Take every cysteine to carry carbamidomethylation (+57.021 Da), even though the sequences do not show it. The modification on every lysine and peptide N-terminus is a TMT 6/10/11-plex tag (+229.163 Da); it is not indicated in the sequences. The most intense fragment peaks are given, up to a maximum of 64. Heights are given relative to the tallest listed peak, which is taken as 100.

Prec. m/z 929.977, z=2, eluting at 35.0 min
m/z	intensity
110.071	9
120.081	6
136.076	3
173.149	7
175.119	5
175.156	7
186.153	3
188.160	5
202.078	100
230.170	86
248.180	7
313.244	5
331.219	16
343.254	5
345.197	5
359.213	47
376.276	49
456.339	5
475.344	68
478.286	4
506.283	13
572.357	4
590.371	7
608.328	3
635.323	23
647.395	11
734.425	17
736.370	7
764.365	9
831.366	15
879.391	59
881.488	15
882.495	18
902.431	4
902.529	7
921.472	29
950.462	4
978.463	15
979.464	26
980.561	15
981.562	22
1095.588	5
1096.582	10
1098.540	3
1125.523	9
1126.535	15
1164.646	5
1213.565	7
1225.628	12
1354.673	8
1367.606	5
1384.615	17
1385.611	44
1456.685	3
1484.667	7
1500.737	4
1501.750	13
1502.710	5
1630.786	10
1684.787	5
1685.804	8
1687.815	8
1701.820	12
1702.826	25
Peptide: EFEEDVFSGDVK [confident]
Molecular formula: C78[13C]8H129N15[15N]2O28; Monoisotopic mass: 1857.9402 Da; Matched intensity: 53%; Precursor neutral mass: 1857.939 Da; Order taken from the database: none
Assignments:
| m/z | ion |
|---|---|
| 376.276 | y1 |
| 475.344 | y2 |
| 590.371 | y3 |
| 647.395 | y4 |
| 734.425 | y5 |
| 881.488 | y6 |
| 980.561 | y7 |
| 1095.588 | y8 |
| 1500.737 | y11 |
| 359.213 | b1 |
| 506.283 | b2 |
| 635.323 | b3 |
| 764.365 | b4 |
| 879.391 | b5 |
| 978.463 | b6 |
| 1125.523 | b7 |
| 1384.615 | b10 |
| 572.357 | y3-H2O |
| 331.219 | a1 |
| 478.286 | a2 |
| 736.370 | a4 |
| 950.462 | a6 |
| 921.472 | precursor-NH3^2+ |
| 120.081 | imm F |
| 230.170 | intact tag |

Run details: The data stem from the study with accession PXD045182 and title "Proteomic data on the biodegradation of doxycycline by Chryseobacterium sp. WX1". Material from Chryseobacterium sp. P567 was analysed. Sample details: strain: WX1; material: cells; time: 24 h; medium: doxycycline degradation medium. Protease: trypsin. Instrument and fragmentation method: Orbitrap Exploris 480, HCD.